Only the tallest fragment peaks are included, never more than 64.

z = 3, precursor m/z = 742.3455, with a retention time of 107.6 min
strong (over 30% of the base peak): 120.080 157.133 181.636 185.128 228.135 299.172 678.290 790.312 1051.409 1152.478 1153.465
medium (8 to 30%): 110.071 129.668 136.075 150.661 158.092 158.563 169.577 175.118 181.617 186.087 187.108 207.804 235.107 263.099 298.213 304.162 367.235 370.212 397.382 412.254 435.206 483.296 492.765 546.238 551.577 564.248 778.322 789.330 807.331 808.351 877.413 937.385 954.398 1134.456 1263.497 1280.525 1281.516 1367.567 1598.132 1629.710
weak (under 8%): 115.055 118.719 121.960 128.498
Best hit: ALLNALDFSQTN(-nh3)FENEMER - likely
Observed mass: 2224.015 Da
Ions assigned: {"120.080": "immonium F", "157.133": "a2", "158.092": "y1-NH3", "175.118": "y1", "185.128": "b2", "186.087": "internal-NA", "228.135": "internal-LN", "235.107": "internal-FS", "298.213": "b3", "299.172": "internal-LNA", "304.162": "y2", "412.254": "b4", "435.206": "y3", "483.296": "b5", "546.238": "y4-H2O", "564.248": "y4", "678.290": "y5", "789.330": "y6-H2O", "790.312": "y6-NH3", "807.331": "y6", "937.385": "y7-NH3", "954.398": "y7", "1051.409": "y8", "1134.456": "y9-H2O", "1152.478": "y9", "1263.497": "y10-NH3", "1280.525": "y10", "1367.567": "y11"}

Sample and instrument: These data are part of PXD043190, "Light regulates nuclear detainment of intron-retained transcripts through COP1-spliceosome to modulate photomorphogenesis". Source species: Arabidopsis thaliana. Recorded for this sample: genotype: DCS3 overexpression (HA tag); treatment: immunoprecipitation bait DCS3 (HA tag). Proteins were proteolysed with trypsin. MS instrument: Orbitrap Fusion | fragmentation: HCD.